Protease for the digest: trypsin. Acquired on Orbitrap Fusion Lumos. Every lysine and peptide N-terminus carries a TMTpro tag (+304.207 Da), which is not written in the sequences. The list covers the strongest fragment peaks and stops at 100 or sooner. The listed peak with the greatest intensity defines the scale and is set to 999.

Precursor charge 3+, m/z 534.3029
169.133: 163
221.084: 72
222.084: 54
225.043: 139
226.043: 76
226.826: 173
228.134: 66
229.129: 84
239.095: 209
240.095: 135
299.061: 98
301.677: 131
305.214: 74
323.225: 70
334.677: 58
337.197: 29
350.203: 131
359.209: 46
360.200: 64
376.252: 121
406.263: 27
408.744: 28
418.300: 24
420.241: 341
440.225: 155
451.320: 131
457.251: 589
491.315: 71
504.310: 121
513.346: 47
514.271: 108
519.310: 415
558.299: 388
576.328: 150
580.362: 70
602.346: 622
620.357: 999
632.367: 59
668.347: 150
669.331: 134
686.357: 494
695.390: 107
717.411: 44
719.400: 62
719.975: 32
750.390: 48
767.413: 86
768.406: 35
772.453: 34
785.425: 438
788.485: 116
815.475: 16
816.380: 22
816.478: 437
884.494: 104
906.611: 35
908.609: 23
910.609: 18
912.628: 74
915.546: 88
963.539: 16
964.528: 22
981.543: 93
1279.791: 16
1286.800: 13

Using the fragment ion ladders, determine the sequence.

With a charge of 3+, the precursor at m/z 534.3029 amounts to 1599.887 Da as a neutral molecule.

y series from the C-terminal end, starting value H2O + H+ (19.018):
y 360.200: +341.182 = unidentified residues
y 457.251: +97.051 = P
y 558.299: +101.048 = T
y 686.357: +128.058 = Q
y 785.425: +99.068 = V
y 884.494: +99.069 = V
y 981.543: +97.049 = P
Whole peptide (MH+) minus the last y ion: 619.35 = unidentified residues

Reading the b ions from the N-terminus, with a proton (1.007) as the start:
b1 420.241: +419.234 = D with the terminal +304.21
b2 519.310: +99.069 = V
b3 620.357: +101.047 = T
b4 717.411: +97.054 = P
b5 816.478: +99.067 = V
b6 915.546: +99.068 = V

These steps get as far as DVTPVVQTP(341.182 Da), leaving the gaps open.

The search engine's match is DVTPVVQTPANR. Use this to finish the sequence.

- ANR: calculated 341.181, observed 341.182
Total: 1599.891 Da calculated, 1599.887 Da from the precursor.

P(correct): 99%
Explained peaks: b3 (620.357) | b3-H2O (602.346) | y4 (457.251) | y6 (686.357) | y7 (785.425) | b5 (816.478) | b2 (519.310) | y5 (558.299) | b1 (420.241) | y4-NH3 (440.225) | y6-H2O (668.347) | y6-NH3 (669.331) | a5 (788.485) | y8 (884.494) | y9 (981.543) | b6 (915.546) | y7-H2O (767.413) | y4++ (229.129) | tag ion (305.214) | a2 (491.315) | int(VQ) (228.134) | y3 (360.200) | y6-H2O++ (334.677) | b4 (717.411) | y7-NH3 (768.406) | y9-NH3 (964.528) | y9-H2O (963.539)